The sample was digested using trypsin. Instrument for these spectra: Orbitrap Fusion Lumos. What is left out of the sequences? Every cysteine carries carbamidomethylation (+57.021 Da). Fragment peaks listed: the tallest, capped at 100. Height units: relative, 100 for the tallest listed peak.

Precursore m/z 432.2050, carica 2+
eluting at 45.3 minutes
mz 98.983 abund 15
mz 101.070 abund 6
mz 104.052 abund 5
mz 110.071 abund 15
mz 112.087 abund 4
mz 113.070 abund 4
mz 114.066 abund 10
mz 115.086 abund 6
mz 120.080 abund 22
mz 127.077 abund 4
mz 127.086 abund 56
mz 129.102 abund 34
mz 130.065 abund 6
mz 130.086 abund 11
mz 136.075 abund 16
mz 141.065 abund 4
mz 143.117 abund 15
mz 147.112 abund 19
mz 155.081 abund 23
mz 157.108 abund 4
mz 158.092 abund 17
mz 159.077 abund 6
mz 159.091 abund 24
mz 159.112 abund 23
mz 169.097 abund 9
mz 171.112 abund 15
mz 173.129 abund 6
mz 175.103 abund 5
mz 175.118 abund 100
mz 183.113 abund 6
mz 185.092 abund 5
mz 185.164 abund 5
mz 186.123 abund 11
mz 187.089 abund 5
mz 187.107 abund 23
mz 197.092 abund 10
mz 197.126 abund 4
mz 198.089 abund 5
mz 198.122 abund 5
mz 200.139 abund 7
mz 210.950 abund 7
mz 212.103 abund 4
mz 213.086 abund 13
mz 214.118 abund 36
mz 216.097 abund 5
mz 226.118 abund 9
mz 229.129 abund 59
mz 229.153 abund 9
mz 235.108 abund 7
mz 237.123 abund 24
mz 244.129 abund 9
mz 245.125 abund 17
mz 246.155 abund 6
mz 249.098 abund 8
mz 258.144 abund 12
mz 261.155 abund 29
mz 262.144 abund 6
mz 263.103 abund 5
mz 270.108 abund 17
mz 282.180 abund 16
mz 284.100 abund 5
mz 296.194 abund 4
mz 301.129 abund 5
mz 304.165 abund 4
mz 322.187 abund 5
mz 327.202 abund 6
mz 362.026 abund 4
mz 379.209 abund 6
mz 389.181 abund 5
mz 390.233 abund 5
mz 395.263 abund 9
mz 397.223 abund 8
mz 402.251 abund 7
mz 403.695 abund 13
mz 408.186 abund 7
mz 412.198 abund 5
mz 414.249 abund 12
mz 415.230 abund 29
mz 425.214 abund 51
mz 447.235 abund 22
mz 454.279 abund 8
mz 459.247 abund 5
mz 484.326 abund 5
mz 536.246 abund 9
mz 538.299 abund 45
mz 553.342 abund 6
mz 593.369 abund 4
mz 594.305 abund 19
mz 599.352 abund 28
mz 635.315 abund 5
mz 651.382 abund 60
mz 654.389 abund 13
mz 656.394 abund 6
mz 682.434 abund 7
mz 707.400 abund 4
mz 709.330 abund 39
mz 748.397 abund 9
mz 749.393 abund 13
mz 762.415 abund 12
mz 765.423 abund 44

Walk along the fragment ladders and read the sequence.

The neutral mass calculated from the precursor m/z 432.2050 and charge 2+ is 862.395 Da.

The y-ion series, read from the C-terminus, with a start of 19.018 (water plus a proton):
y1 147.112: +128.094 = K
y2 261.155: +114.043 = N
y3 447.235: +186.080 = W
y4 594.305: +147.070 = F
y5 709.330: +115.025 = D
MH+ - last y ion: 154.07 = a gap that could be G + P

In the b series, reading runs from the N-terminus and begins at a proton (1.007):
b2 155.081: +154.074 = a gap that could be G + P
b3 270.108: +115.027 = D

Reading, N- to C-terminus: {154.074}DFWNK (unresolved stretches are given as masses).

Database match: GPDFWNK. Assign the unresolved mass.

The gap of 154.074 is GP, calculated 154.074.
Its calculated mass is 862.397 Da, and the precursor gives 862.395.

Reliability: 0.99
Matched peaks:
120.080 Imm-F
127.086 a(2)
129.102 y(1)-H2O
130.086 y(1)-NH3
147.112 y(1)
155.081 b(2)
159.091 Imm-W
244.129 y(2)-NH3
261.155 y(2)
270.108 b(3)
403.695 y(6)²⁺
447.235 y(3)
594.305 y(4)
709.330 y(5)
Likely also present: VNLLYSR, charge 2, m/z 432.75; its peaks: y(1) 175.118, b(2) 214.118, b(3) 327.202, y(3) 425.214, y(4) 538.299, y(5) 651.382, y(6) 765.423